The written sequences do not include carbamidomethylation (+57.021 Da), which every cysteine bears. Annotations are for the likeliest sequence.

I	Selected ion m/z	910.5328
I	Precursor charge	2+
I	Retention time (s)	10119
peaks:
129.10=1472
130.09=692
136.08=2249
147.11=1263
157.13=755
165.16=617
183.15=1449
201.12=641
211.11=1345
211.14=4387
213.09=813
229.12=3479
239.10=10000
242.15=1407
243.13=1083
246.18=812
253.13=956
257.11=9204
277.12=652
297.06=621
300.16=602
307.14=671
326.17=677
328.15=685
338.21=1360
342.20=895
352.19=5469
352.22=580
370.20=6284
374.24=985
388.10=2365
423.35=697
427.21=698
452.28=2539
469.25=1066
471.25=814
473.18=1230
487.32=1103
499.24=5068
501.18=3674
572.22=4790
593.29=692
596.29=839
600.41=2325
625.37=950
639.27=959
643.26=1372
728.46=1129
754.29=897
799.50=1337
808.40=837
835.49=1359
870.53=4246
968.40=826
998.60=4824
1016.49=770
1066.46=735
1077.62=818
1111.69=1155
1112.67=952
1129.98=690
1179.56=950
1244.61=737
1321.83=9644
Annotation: y_1 = 147.11, y_2 = 246.18, y_3 = 374.24, y_4 = 487.32, y_5 = 600.41, y_6 = 728.46, y_7 = 799.50, y_8 = 870.53, y_9 = 998.60, y_10 = 1111.69, y_12 = 1321.83, b_2 = 257.11, b_3 = 370.20, b_4 = 499.24, b_5 = 596.29, y_1-H2O = 129.10, y_1-NH3 = 130.09, b_2-H2O = 239.10, b_3-H2O = 352.19, a_2 = 229.12, a_3 = 342.20, int(PL-CO) = 183.15, int(PL) = 211.14, int(IQ) = 242.15, int(LE) = 243.13, int(PLIQ) = 452.28
Hits:
* (+26.02)-ETLEPLIQAAQLLQVK, 90%
Mods: an acetaldehyde adduct on the N-terminus; Calculated monoisotopic mass: 1819.0455 Da; Intensity explained: 66%; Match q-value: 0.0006; Protein: Unconventional myosin-Va (Myo5a, Q99104); Location: 1740-1755; Species: Mus musculus; Order taken from the database: E1-T2

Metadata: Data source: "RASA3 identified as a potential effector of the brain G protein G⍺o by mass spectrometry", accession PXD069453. Material from Mus musculus was analysed. Recorded for this sample: material: whole brain lysate immunoprecipitate; treatment: anti-Gαo IP, GTPγS; dose: 100 µM nucleotide; extract: gel plug in-gel tryptic digest. The proteins underwent trypsin digestion. Which instrument and fragmentation? Q Exactive Plus and HCD.